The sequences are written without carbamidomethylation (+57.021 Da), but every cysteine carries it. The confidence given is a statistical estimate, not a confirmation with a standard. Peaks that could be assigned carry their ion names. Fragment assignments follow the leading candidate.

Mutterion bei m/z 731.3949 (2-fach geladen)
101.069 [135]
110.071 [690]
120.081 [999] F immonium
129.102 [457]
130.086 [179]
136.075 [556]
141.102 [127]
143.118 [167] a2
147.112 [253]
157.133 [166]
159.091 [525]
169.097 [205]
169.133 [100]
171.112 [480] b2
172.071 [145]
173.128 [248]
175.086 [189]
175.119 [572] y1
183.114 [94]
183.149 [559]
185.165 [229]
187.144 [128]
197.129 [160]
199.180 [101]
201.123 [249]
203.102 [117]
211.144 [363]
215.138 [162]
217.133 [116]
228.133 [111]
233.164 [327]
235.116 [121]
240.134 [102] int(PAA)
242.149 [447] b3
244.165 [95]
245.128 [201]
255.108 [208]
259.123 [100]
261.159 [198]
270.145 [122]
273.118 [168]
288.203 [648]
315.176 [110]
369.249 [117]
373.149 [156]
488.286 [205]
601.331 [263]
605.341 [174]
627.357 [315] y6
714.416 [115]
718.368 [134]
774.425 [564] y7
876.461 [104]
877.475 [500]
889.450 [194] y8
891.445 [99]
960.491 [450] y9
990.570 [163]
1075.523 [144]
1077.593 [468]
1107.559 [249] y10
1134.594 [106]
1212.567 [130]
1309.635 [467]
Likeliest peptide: VAALFADFPAAVNR
Assignment confidence: high, 99%
Precursor mass error: -1.6 ppm | Share of listed intensity explained: 27% | Bond coverage: 8 of 13 | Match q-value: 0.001 | Protein: Origin recognition complex subunit 3 (A0A3Q0KNI7) | Measured neutral mass: 1460.775 Da

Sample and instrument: The sample under study is from Schistosoma mansoni. Conditions of this sample: material: male head; time: adult, 45 days after mouse infection; sex: male. Protease for the digest: trypsin.